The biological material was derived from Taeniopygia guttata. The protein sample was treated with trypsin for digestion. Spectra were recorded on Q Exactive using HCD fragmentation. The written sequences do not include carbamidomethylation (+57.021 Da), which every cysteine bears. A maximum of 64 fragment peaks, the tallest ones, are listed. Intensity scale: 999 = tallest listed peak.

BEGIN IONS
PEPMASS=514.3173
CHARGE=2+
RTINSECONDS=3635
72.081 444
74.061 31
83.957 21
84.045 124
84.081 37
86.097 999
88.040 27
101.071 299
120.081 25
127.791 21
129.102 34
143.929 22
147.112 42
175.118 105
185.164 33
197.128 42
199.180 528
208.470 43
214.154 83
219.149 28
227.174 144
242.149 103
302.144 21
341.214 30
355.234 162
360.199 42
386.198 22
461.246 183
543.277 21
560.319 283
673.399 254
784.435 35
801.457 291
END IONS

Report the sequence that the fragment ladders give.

Charge 2+ and m/z 514.3173 put the neutral mass of the precursor at 1026.620 Da.

y-ion series, C-terminus onward, starting at 19.018 (water plus a proton):
y1 175.118: +156.100 = R
y3 360.199: +185.081 = a gap that could be A + N, or G + Q
y4 461.246: +101.047 = T
y5 560.319: +99.073 = V
y6 673.399: +113.080 = L/I
y7 801.457: +128.058 = Q
The gap from the last y ion to the whole peptide (MH+) is 226.17, which corresponds to maybe L/I + L/I

In the b series, reading runs from the N-terminus and begins at a proton (1.007):
b2 227.174: +226.167 = maybe L/I + L/I
b3 355.234: +128.060 = Q

That gives [226.167]QLVT[185.081]R; these steps do not settle the rest. Each L may be isoleucine.

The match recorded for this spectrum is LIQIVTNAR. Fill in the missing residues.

226.167 = LI (calculated 226.168)
185.081 = NA (calculated 185.080)
Its calculated mass is 1026.619 Da, and the precursor gives 1026.620.

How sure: almost certain
Explained peaks: 72.081 (immonium V); 74.061 (immonium T); 84.045 (immonium Q-NH3); 86.097 (immonium L/I); 101.071 (immonium Q); 175.118 (y1); 199.180 (a2); 214.154 (internal IQ-CO); 227.174 (b2); 242.149 (internal IQ); 355.234 (b3); 360.199 (y3); 461.246 (y4); 560.319 (y5); 673.399 (y6); 784.435 (y7-NH3); 801.457 (y7)